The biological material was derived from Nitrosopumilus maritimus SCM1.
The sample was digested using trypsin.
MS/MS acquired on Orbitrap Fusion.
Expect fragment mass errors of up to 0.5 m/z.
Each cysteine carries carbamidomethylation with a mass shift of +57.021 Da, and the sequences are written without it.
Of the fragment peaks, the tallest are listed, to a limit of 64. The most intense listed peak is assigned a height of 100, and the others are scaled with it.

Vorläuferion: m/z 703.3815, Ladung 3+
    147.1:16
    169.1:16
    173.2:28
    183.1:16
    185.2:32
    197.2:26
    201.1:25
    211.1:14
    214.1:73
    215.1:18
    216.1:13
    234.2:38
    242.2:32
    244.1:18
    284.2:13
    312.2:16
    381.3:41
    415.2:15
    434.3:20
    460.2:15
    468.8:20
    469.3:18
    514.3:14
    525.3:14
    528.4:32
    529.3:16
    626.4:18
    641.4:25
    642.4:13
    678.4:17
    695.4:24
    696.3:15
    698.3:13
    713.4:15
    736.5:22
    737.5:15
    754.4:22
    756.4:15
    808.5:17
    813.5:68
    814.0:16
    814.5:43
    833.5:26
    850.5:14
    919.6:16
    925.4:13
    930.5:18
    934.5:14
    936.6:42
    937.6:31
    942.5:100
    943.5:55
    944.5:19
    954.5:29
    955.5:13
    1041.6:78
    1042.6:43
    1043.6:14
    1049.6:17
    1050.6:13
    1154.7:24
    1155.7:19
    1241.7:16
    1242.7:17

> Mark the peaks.
y1 at 147.1 | a2 at 214.1 | y2 at 234.2 | b2 at 242.2 | y3 at 381.3 | b4-18 or b8^2 at 434.3 | b9-18^2 at 468.8 | y4 at 528.4 | y5 at 641.4 | y5 M+1 at 642.4 | b7-18 at 736.5 | b7 at 754.4 | y6 at 756.4 | y7 at 813.5 | b8-17 at 850.5 | b9-18 at 936.6 | b9-18 M+1 at 937.6 | y8 at 942.5 | y8 M+1 at 943.5 | b9 at 954.5 | b9 M+1 at 955.5 | y9 at 1041.6 | y9 M+1 at 1042.6 | y10 at 1154.7 | y10 M+1 at 1155.7 | y11 at 1241.7

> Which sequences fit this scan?
1) QIPLTSNLSLVEGDLFFSK	99%

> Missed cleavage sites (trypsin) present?
Zero missed sites.

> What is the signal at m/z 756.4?
The ion y6 gives the peak at m/z 756.4; it corresponds to the last 6 residues (DLFFSK), charge 1+.